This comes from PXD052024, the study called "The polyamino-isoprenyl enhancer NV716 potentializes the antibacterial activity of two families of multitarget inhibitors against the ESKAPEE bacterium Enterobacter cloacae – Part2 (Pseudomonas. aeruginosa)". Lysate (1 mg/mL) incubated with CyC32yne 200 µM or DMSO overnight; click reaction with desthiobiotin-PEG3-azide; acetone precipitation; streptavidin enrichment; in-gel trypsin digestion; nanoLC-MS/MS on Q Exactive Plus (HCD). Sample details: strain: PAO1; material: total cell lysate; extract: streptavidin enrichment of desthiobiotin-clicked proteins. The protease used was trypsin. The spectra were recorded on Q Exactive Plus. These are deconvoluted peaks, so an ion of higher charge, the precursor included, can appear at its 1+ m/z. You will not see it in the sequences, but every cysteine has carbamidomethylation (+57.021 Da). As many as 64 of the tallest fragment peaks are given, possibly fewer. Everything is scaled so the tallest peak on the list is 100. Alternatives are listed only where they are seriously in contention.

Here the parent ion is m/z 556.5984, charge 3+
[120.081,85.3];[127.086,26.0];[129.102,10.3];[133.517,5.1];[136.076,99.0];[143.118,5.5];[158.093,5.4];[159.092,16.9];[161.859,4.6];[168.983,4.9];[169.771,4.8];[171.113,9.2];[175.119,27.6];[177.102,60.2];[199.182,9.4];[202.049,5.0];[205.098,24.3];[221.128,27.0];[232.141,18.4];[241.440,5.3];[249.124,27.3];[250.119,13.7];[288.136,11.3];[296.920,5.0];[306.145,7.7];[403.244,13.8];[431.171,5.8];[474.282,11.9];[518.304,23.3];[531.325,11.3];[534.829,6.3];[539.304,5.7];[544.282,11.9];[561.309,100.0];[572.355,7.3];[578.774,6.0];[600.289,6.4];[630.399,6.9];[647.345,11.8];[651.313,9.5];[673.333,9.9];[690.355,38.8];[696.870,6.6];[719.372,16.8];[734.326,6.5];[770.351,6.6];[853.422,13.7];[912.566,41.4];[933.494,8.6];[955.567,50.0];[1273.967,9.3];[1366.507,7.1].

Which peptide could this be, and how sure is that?
GFTFFTNYESAK(carb)GR
Est. probability: 90%
Competing matches: none

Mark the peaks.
[(120.081, "immonium F"), (136.076, "immonium Y"), (158.093, "y1-NH3"), (175.119, "y1"), (177.102, "a2"), (205.098, "b2"), (221.128, "FT-CO internal"), (232.141, "y2"), (249.124, "FT internal"), (288.136, "b3-H2O"), (306.145, "b3"), (403.244, "y3"), (474.282, "y4"), (544.282, "y5-NH3"), (561.309, "y5"), (600.289, "b5"), (673.333, "y6-NH3"), (690.355, "y6"), (853.422, "y7")]

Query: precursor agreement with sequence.
Using the theoretical m/z of 556.5986, one obtains an error of -0.4 ppm.

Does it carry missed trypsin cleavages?
Count: 0.